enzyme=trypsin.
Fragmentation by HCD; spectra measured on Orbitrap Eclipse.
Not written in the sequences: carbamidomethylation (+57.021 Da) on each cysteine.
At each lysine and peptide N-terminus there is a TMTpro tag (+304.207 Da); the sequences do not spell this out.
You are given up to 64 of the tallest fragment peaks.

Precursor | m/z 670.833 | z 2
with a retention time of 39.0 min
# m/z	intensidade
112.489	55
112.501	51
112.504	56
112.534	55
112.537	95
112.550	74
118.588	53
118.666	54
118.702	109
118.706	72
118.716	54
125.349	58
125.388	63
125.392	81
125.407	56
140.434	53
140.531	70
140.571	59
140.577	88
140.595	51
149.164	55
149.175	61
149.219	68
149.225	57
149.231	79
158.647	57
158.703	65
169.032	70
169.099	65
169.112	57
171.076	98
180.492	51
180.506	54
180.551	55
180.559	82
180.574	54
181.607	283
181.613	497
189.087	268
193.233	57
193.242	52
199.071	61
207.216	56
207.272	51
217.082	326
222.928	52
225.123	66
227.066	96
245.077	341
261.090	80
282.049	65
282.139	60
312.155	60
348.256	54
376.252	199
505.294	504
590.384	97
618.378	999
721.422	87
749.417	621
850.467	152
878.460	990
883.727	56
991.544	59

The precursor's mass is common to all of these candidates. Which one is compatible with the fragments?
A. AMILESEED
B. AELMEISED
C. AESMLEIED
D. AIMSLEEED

AELMEISED, candidate B. The counts of b and y ions that match are 1 for A, 6 for B, 2 for C and 1 for D.

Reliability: near certain
Fragment assignments:
376.252,b1
505.294,b2
618.378,b3
749.417,b4
878.460,b5
991.544,b6
245.077,y2-H2O
348.256,a1
590.384,a3
721.422,a4
850.467,a5
189.087,internal SE-CO
199.071,internal SE-H2O
217.082,internal SE
261.090,internal ME